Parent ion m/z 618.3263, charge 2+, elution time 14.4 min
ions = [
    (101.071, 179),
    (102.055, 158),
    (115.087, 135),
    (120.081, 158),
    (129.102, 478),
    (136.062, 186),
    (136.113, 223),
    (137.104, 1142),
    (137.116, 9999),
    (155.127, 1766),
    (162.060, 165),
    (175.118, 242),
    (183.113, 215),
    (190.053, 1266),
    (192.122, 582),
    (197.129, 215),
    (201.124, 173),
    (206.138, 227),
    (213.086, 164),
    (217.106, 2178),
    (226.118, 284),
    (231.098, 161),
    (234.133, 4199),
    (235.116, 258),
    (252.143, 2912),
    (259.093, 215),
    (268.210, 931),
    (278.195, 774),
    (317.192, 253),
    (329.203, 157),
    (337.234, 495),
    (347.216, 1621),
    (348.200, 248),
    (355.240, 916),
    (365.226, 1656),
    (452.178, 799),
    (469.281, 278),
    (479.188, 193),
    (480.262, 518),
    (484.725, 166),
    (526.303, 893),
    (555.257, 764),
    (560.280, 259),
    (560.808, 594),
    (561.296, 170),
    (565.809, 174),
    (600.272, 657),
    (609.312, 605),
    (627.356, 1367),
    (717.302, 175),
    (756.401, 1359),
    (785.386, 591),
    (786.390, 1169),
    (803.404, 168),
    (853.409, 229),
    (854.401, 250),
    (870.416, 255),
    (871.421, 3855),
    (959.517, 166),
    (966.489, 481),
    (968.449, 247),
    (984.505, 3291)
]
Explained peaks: 155.127 is y1; 268.210 is y2; 355.240 is y3; 469.281 is y4; 526.303 is y5; 627.356 is y6; 756.401 is y7; 871.421 is y8; 984.505 is y9; 560.808 is y10 2+; 252.143 is b2; 365.226 is b3; 480.262 is b4; 968.449 is b9; 484.725 is b9 2+; 137.116 is y1-H2O; 853.409 is y8-H2O; 854.401 is y8-NH3; 966.489 is y9-H2O; 234.133 is b2-H2O; 235.116 is b2-NH3; 347.216 is b3-H2O; 348.200 is b3-NH3; 337.234 is a3; 609.312 is p-H2O 2+; 183.113 is internal SL-H2O; 201.124 is internal SL; 213.086 is internal ET-H2O; 231.098 is internal ET; 102.055 is immonium E
Match: DK(+8)LDETGNSLK(+8)
Confidence in the match: 99%
Other candidates: none close
Modifications: a heavy SILAC label on K2 and a heavy SILAC label on K11
Elemental formula: C38[13C]12H86N10[15N]4O21
Mass error: +0.4 ppm
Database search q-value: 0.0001
From protein: DNA topoisomerase 2-alpha (TOP2A, P11388)
Residues whose order the peaks leave open: none

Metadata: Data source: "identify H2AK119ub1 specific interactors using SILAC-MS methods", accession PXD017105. The origin of the sample is Homo sapiens. Protein digestion was performed with trypsin. Fragment spectra were generated by HCD and measured on Q Exactive.